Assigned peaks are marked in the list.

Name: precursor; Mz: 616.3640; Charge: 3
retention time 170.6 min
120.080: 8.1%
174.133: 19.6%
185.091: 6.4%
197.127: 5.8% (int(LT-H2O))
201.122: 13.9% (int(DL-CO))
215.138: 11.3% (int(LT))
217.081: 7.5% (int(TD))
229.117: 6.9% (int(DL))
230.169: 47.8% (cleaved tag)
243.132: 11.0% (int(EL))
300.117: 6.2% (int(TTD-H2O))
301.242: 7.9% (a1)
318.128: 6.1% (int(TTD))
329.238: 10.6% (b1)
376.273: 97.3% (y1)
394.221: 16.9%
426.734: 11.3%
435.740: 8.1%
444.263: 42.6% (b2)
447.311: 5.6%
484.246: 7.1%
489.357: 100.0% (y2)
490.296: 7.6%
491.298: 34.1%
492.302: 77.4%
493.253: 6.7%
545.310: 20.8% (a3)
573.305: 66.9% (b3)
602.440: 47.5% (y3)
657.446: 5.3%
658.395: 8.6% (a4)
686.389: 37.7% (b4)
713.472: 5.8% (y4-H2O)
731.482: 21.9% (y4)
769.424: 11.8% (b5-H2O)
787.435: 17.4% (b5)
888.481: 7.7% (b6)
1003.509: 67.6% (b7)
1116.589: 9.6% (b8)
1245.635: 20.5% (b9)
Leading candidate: (+229.16)-VDELTTDLEILK(+229.16)
Est. probability: 99%
PTMs: a TMT 6/10/11-plex tag on the N-terminus and a TMT 6/10/11-plex tag on K12; Elemental formula: C77[13C]8H145N15[15N]2O27; Monoisotopic mass: 1846.0705 Da; Precursor mass error: -0.2 ppm; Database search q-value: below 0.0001; Order taken from the database: none

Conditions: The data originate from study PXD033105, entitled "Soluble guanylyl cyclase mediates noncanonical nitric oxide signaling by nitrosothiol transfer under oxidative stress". Organisms in this study: Mus musculus and Rattus norvegicus. Digested with trypsin. Acquisition was done on Q Exactive HF.